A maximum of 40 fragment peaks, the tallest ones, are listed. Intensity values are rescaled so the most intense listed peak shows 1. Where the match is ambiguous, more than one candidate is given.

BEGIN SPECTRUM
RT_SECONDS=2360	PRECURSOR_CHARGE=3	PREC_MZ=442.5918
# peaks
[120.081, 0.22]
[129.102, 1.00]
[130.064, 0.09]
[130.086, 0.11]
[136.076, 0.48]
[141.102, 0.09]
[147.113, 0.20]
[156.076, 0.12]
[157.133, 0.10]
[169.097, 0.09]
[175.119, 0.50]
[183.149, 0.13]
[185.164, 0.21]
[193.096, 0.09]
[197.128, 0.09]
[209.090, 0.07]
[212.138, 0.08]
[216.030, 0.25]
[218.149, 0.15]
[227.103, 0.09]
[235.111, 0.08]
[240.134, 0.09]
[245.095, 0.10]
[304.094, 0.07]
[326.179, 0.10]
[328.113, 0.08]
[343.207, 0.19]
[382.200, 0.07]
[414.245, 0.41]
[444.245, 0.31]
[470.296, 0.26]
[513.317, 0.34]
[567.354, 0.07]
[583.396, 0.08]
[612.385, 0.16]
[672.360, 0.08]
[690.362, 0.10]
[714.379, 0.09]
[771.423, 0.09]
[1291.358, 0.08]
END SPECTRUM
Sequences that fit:
- KVIEPM(+15.99)VVAPAR, 0.50
- KVLEPM(+15.99)VVAPAR, 0.50
I/L variants: identical fragment masses.
Identified fragments (best match): 175.119 (y(1) +R) | 343.207 (y(3) +PA) | 414.245 (y(4) +A) | 513.317 (y(5) +V) | 612.385 (y(6) +V) | 470.296 (b(4)) | 567.354 (b(5) +P) | 714.379 (b(6) +M(+15.99)) | 326.179 (y(3)-17) | 240.134 (int APA)

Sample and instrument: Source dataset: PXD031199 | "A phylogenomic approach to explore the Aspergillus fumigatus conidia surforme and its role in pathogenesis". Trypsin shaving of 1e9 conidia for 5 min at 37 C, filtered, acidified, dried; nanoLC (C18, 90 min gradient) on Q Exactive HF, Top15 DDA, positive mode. Conditions of this sample: material: conidial surface peptides (trypsin shaving); medium: potato dextrose agar. Protease used: trypsin. These spectra were measured on Q Exactive HF.